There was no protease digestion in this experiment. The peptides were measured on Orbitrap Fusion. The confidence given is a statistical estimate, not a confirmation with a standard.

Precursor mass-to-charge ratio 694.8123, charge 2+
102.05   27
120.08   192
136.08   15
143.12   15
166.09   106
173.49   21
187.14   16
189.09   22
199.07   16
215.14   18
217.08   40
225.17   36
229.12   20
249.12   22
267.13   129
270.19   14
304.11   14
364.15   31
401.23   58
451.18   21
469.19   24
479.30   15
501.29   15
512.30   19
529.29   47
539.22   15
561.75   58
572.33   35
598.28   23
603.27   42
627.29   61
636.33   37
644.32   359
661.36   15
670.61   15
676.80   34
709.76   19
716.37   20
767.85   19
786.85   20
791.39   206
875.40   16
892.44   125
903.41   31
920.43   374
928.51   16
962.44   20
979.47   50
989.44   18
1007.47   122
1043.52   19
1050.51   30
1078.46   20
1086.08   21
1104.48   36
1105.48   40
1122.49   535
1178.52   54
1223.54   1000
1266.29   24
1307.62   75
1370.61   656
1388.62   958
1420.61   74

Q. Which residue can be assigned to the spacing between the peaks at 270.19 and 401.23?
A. gap=131.04; residue=methionine (M); residue mass=131.04

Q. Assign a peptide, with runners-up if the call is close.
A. RIMQDFESDTF (prob. 0.99)

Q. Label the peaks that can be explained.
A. {"102.05": "imm. E", "120.08": "imm. F", "166.09": "y1", "189.09": "internal ES-CO", "199.07": "internal ES-H2O", "217.08": "internal ES", "249.12": "y2-H2O", "267.13": "y2", "270.19": "b2", "304.11": "internal SDT", "364.15": "y3-H2O", "401.23": "b3", "451.18": "y4-H2O", "469.19": "y4", "529.29": "b4", "561.75": "b9²⁺", "603.27": "b10-H2O²⁺", "627.29": "b5-NH3", "644.32": "b5", "791.39": "b6", "892.44": "a7", "903.41": "b7-NH3", "920.43": "b7", "979.47": "a8", "1007.47": "b8", "1104.48": "b9-H2O", "1105.48": "b9-NH3", "1122.49": "b9", "1223.54": "b10", "1388.62": "precursor"}